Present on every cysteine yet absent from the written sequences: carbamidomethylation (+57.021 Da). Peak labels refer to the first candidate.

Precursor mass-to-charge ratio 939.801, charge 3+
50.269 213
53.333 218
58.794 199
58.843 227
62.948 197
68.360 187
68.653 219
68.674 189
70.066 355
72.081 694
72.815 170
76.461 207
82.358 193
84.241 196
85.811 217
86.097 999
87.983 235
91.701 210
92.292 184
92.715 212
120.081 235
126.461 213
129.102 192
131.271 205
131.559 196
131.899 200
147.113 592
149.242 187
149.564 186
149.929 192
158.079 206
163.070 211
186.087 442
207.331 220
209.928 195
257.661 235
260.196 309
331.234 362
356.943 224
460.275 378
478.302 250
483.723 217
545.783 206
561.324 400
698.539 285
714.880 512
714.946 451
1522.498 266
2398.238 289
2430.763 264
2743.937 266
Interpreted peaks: 147.113: y1, 260.196: y2, 331.234: y3, 561.324: y5, 129.102: y1-H2O, 70.066: P immonium, 72.081: V immonium, 86.097: L/I immonium, 120.081: F immonium
Match: KITSMFGYDMVLPMNTGAEAVETAIK
Estimated confidence: 60%
Precursor neutral mass: 2816.381 Da

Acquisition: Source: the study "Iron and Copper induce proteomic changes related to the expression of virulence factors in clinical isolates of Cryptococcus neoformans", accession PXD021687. The biological material was derived from Cryptococcus neoformans VNI. Sample conditions: strain: clinical isolate 2807 (VNI); material: cytoplasmic protein extract of yeast cells; medium: minimal medium. Digestion was done with trypsin. The measurements were made on Q Exactive HF.